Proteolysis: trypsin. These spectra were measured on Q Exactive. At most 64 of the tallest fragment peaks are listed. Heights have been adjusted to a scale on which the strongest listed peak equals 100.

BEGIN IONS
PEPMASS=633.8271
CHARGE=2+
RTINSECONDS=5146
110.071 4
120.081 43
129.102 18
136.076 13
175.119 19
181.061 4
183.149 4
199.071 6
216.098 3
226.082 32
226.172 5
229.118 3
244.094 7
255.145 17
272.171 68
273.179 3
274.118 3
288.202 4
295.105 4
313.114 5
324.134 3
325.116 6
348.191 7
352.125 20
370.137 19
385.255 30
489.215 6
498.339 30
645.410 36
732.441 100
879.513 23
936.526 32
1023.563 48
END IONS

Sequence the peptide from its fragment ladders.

With m/z 633.8271 and charge 2+, the precursor has a neutral mass of 1265.640 Da.

y ions: C-terminus first, starting mass water plus a proton (19.018):
y1 175.119: +156.101 = R
y2 272.171: +97.052 = P
y3 385.255: +113.084 = L/I
y4 498.339: +113.084 = L/I
y5 645.410: +147.071 = F
y6 732.441: +87.031 = S
y7 879.513: +147.072 = F
y8 936.526: +57.013 = G
y9 1023.563: +87.037 = S
Subtracting the last y ion from MH+: 243.08 = possibly D + Q, or E + N, or G + W

What the steps support is {243.08}SGFSFLLPR; they leave the rest open. L stands for leucine or isoleucine, which have the same mass.

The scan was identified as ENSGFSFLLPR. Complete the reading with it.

EN weighs 243.086, for the gap of 243.08.
Whole peptide: calculated 1265.640 Da, measured 1265.640.

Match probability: 99%
Fragment ions:
175.119,y1
272.171,y2
385.255,y3
498.339,y4
645.410,y5
732.441,y6
879.513,y7
936.526,y8
1023.563,y9
244.094,b2
255.145,y2-NH3
226.082,b2-H2O
313.114,b3-H2O
370.137,b4-H2O
216.098,a2
348.191,internal SFL
120.081,immonium F